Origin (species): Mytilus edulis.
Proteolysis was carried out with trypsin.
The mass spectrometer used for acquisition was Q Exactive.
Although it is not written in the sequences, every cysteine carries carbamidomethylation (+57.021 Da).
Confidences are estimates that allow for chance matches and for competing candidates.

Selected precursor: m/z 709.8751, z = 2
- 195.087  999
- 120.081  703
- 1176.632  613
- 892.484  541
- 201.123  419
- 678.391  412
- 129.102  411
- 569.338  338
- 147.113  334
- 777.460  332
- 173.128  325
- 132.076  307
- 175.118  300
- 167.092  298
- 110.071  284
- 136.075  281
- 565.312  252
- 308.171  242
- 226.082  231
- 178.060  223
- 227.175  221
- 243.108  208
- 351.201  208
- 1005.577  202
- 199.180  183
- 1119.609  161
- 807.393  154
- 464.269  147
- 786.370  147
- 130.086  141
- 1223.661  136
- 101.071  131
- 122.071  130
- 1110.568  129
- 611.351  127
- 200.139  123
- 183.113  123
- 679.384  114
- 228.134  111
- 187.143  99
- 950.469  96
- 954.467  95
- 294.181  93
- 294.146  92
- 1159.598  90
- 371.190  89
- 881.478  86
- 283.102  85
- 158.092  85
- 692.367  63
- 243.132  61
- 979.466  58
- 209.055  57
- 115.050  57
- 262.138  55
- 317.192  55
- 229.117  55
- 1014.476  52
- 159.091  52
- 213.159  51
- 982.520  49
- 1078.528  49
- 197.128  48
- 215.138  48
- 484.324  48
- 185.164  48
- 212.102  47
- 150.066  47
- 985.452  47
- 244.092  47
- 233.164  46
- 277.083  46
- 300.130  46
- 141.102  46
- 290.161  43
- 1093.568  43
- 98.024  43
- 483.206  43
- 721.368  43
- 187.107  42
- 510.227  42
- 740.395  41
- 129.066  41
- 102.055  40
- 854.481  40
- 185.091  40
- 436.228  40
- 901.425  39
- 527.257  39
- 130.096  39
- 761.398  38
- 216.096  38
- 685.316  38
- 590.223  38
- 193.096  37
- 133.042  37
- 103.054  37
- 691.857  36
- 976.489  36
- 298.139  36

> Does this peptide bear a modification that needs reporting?
Negative.

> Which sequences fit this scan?
NQGNLDVLTFAAR
Assignment confidence: 0.99

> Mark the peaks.
imm. Q = 101.071; imm. F = 120.081; y1-NH3 = 158.092; y1 = 175.118; b2-NH3 = 226.082; b2 = 243.108; b3-NH3 = 283.102; b3 = 300.130; y3 = 317.192; b5-NH3 = 510.227; b5 = 527.257; y5 = 565.312; y6 = 678.391; y7 = 777.460; y8 = 892.484; y9 = 1005.577; y10 = 1119.609; y11-NH3 = 1159.598; y11 = 1176.632

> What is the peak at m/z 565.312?
The m/z 565.312 peak is y5, meaning the last 5 residues (TFAAR), charge 1+.

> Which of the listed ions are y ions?
y1, y3, y5, y6, y7, y8, y9, y10 and y11.

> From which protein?
Acyl-CoA dehydrogenase family member 11 (MEDL_19470, A0A8S3R761), residues 293 to 305; it is shared, with other genes numbering 1.